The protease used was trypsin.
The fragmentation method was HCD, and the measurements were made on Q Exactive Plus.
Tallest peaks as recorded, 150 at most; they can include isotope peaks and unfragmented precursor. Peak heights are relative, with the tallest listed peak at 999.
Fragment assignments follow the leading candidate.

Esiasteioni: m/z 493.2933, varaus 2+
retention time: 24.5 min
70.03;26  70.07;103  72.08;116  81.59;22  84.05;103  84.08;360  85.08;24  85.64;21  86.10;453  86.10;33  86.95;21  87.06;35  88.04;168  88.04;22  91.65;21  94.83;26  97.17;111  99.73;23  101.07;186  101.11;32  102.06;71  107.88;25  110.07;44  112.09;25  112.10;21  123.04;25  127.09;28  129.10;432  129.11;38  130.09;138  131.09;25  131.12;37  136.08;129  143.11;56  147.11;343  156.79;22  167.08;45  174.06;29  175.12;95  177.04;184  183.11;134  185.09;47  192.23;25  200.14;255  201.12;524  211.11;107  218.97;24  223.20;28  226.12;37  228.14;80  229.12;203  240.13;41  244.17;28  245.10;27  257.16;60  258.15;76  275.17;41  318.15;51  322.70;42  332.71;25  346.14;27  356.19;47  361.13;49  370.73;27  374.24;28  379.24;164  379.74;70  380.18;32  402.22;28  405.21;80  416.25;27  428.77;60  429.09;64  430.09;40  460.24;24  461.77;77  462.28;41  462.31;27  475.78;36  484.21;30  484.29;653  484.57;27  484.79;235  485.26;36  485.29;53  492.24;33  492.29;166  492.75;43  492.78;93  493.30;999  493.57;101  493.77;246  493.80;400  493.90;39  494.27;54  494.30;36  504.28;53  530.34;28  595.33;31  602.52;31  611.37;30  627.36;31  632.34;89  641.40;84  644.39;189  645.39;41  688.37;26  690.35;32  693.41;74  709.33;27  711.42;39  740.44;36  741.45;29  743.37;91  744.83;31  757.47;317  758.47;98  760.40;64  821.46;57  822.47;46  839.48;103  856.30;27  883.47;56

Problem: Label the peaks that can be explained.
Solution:
| m/z | ion |
|---|---|
| 493.30 | precursor²⁺ |
| 484.29 | precursor-H2O²⁺ |
| 201.12 | a2 |
| 86.10 | imm L/I |
| 129.10 | y1-H2O |
| 84.08 | imm K-NH3 |
| 147.11 | y1 |
| 757.47 | y6 |
| 484.79 | precursor-H2O²⁺ M+1 |
| 229.12 | b2 |
| 644.39 | y5 |
| 101.07 | imm Q |
| 379.24 | y6²⁺ |
| 130.09 | y1-NH3 |
| 72.08 | imm V |
| 211.11 | b2-H2O |
| 839.48 | b7 |
| 84.05 | imm E-H2O |
| 758.47 | y6 M+1 |
| 258.15 | y2-NH3 |
| 693.41 | b6-H2O |
| 102.06 | a1 |
| 379.74 | y6²⁺ M+1 |
| 428.77 | y7²⁺ |
| 257.16 | y4-NH3²⁺ |
| 821.46 | b7-H2O |
| 485.29 | precursor-H2O²⁺ M+2 |
| 822.47 | b7-H2O M+1 |
| 322.70 | y5²⁺ |
| 645.39 | y5 M+1 |
| 275.17 | y2 |
| 711.42 | b6 |
| 740.44 | y6-NH3 |
| 87.06 | imm N |
| 101.11 | imm K |
| 627.36 | y5-NH3 |
| 741.45 | y6-NH3 M+1 |
| 530.34 | y4 |
| 374.24 | y3 |
| 370.73 | y6-NH3²⁺ |
| 112.09 | imm R-NH3 |
| 85.08 | imm K-NH3 M+1 |

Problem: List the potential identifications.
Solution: EVINRVQK (almost certain)
Probable co-eluting peptide: NLQQVSNGK, 2+, precursor 494.26. Ions: b2 228.14, b3 356.19, y4 405.21, y5 504.28, y6 632.34, y7 760.40